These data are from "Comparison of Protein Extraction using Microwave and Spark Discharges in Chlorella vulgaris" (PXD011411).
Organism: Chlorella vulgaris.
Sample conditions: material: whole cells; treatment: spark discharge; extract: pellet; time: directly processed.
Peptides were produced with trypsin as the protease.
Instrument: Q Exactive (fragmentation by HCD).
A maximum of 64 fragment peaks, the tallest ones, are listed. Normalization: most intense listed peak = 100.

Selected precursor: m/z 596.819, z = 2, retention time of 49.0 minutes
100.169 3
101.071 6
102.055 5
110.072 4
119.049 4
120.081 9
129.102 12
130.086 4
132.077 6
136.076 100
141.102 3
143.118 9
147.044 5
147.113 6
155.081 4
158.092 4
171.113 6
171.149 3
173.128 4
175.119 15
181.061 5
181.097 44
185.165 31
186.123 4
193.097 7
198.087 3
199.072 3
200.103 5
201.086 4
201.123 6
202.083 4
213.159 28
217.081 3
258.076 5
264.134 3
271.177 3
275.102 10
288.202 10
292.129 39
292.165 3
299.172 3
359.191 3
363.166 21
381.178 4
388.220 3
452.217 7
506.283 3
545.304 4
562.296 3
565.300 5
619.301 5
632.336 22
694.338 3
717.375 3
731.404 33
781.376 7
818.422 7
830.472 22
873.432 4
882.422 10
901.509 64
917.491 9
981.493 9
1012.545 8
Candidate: YQAVVSQELR
Confidence: 99%
Modifications: none
Formula: C52H85N15O17
Theoretical neutral mass: 1191.6248 Da
Explained intensity: 57%
Backbone bonds with an ion: 7 of 9
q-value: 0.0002
From protein: Cytochrome b-c1 complex subunit 7 (D9Q98_003500, A0A9D4TT02)
Protein positions: 23-32
Protein's organism: Chlorella vulgaris
Precursor neutral mass: 1191.623 Da
Residues whose order the peaks leave open: Y1-Q2, Q7-E8
Labelled peaks:
136.076,Y immonium
901.509,y8
292.129,b2
731.404,y6
632.336,y5
830.472,y7
363.166,b3
175.119,y1
275.102,b2-NH3
288.202,y2
143.118,int. AV-CO
1012.545,y9-NH3
171.113,int. AV
101.071,Q immonium
200.103,int. QA
102.055,E immonium
545.304,y4
158.092,y1-NH3
299.172,int. QAV
264.134,a2
506.283,y9-H2O^2
271.177,y2-NH3
Further peaks fit a co-eluting peptide: IVVTSEIAM[Oxidation]SK (2+, m/z 597.32): y1 147.113, b2 213.159, y3 381.178, y4 452.217, y5 565.300, y6 694.338, y7 781.376, y8 882.422, y9 981.493